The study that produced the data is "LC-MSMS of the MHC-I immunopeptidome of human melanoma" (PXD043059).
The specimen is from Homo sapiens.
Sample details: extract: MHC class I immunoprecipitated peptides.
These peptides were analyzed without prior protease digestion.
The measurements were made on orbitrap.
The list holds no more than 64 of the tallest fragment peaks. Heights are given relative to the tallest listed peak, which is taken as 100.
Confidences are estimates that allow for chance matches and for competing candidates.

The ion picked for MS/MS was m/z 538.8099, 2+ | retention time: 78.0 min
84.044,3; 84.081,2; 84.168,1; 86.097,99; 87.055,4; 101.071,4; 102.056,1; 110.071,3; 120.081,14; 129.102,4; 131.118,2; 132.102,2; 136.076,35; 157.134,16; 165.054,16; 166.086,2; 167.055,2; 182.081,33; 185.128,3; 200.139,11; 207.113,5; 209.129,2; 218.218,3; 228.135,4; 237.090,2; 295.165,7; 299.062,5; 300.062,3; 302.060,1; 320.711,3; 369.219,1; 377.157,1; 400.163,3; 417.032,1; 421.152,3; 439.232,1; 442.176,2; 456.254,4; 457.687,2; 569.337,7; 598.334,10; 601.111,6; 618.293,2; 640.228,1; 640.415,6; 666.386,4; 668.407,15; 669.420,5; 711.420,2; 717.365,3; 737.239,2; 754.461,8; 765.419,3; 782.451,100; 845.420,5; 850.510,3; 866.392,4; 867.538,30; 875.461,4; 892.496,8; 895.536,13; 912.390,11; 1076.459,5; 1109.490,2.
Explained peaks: y1+ 182.081 | y2+ 295.165 | y7+ 892.496 | b2+ 185.128 | b4+ 456.254 | b5+ 569.337 | b6+ 668.407 | b7+ 782.451 | b8+ 895.536 | y7-NH3+ 875.461 | b4-NH3+ 439.232 | b7-NH3+ 765.419 | a2+ 157.134 | a6+ 640.415 | a7+ 754.461 | a8+ 867.538 | internal NI-CO 200.139 | internal NI 228.135 | immonium L/I 86.097 | immonium N 87.055 | immonium Y 136.076
Peptide call: AIDRLVNIY
How sure: 99%
Modifications: none | Chemical formula: C49H81N13O14 | Monoisotopic mass: 1075.6026 Da | Error: +2.5 ppm | Bond coverage: 6 of 8 | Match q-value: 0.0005 | From protein: 5'-3' exoribonuclease 2 (XRN2, Q9H0D6) | Residues: 359-367 | Protein's organism: Homo sapiens | Measured neutral mass: 1075.605 Da | Order not fixed by the main ion series: A1-I2, D3-R4